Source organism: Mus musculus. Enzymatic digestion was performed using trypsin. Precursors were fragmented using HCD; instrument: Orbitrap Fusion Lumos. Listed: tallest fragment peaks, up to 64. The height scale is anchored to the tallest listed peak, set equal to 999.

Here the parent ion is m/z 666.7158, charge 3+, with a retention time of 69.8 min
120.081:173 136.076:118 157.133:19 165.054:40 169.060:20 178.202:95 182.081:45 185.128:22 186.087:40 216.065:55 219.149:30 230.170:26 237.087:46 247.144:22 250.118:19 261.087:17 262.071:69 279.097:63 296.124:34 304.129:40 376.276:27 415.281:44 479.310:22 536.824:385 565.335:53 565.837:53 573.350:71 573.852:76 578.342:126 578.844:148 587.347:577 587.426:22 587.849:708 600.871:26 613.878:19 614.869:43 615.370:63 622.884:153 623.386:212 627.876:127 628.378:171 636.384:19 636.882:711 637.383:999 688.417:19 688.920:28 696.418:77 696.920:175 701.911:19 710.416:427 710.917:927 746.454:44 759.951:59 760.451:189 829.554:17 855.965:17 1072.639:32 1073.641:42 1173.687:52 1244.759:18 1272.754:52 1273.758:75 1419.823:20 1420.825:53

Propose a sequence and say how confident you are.
1) [TMT6plex]-K[TMT6plex]LEQDTVFVLANY (prob. 0.99)

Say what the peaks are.
y1 +Y (182.081) | y2 +N (296.124) | b1 +[TMT6plex]-K[TMT6plex] (587.426) | b3 +LE (829.554) | b3²⁺ (415.281) | b4²⁺ +Q (479.310) | b5 +D (1072.639) | b5²⁺ (536.824) | b6 +T (1173.687) | b6²⁺ (587.347) | b7 +V (1272.754) | b7²⁺ (636.882) | b8 +F (1419.823) | b8²⁺ (710.416) | b9²⁺ +V (759.951) | y2-NH3 (279.097) | b6-H2O²⁺ (578.342) | b7-H2O²⁺ (627.876) | a7 (1244.759) | internal-LA-CO (157.133) | internal-LA (185.128) | internal-AN (186.087) | internal-VF-CO (219.149) | internal-VF (247.144) | imm(F) (120.081) | imm(Y) (136.076) | intact tag (230.170) | b6-H2O²⁺+i (578.844) | b6²⁺+i (587.849) | b7-H2O²⁺+i (628.378) | b7²⁺+i (637.383) | b5+i (1073.641) | b7+i (1273.758)

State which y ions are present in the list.
y1 and y2.

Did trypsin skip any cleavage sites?
Cleavage did not occur after K1; the total is 1.

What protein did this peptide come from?
Alpha-1-antitrypsin 1-5 (Serpina1e, Q00898), residues 193 to 205.